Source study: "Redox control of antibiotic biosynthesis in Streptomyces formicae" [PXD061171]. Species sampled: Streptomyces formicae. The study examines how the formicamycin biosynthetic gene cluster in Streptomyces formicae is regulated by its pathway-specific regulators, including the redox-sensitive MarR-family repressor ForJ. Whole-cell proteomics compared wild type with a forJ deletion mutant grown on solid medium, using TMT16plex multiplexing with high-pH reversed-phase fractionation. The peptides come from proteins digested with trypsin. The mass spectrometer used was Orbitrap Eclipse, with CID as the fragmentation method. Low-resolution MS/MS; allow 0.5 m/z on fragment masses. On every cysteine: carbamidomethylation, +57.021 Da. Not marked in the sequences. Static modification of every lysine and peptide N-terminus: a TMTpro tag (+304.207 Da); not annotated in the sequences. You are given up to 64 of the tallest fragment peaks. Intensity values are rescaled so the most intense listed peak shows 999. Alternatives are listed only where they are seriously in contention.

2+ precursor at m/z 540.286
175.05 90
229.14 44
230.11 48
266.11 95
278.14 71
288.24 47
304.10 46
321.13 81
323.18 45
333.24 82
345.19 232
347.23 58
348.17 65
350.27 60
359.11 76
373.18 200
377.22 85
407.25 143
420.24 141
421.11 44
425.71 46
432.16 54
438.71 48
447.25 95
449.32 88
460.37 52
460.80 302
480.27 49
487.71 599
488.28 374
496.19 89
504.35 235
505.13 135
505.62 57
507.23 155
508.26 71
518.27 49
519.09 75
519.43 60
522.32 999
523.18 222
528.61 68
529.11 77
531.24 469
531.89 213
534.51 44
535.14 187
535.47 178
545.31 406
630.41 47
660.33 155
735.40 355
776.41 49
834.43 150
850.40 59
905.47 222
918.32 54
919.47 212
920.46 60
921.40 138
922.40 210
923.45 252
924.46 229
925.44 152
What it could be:
- DDAEVAR (very likely)
Modified residues: only the fixed ones | Formula: C38[13C]7H75N11[15N]2O17 | Theoretical neutral mass: 1078.5579 Da | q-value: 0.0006
Interpreted peaks: 531.24 prec-H2O(2+); 545.31 y5; 735.40 b4; 345.19 y3; 905.47 b6; 535.14 b2; 507.23 a2; 660.33 y6; 834.43 b5; 420.24 b1; 175.05 y1; 518.27 b2-NH3; 229.14 y2-NH3; 421.11 b1+i